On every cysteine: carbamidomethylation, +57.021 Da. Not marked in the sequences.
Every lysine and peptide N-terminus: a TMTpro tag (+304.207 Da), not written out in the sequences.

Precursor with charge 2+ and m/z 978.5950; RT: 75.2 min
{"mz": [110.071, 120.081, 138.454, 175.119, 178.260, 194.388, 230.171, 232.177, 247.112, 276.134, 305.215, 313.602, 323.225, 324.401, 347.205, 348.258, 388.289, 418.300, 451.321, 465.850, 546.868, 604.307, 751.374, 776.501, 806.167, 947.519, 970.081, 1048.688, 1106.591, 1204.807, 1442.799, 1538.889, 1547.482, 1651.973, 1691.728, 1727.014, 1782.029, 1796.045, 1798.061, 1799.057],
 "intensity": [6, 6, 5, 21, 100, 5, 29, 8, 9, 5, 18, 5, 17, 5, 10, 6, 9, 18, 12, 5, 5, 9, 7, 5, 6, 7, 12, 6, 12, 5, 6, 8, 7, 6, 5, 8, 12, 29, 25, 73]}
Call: LKELIFQETAR
P(correct): 0.99
Modifications: only the fixed ones; Molecular formula: C77[13C]14H152N18[15N]4O24; Calculated mass: 1955.1701 Da; Intensity explained: 22%; Backbone bonds with an ion: 6 of 10; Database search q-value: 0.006; Protein: Mitogen-activated protein kinase 3 (Mapk3, Q63844); Protein positions: 361-371
Ion assignments:
ion	m/z
y1	175.119
b1	418.300
cleaved tag	305.215
y9	1106.591
precursor-NH3^2	970.081
y3	347.205
y5	604.307
y10	1538.889
y6	751.374
imm F	120.081

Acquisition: Organism: Mus musculus. Sample details: material: heart. Enzyme: trypsin. MS2 spectra: HCD, acquired on Orbitrap Fusion Lumos.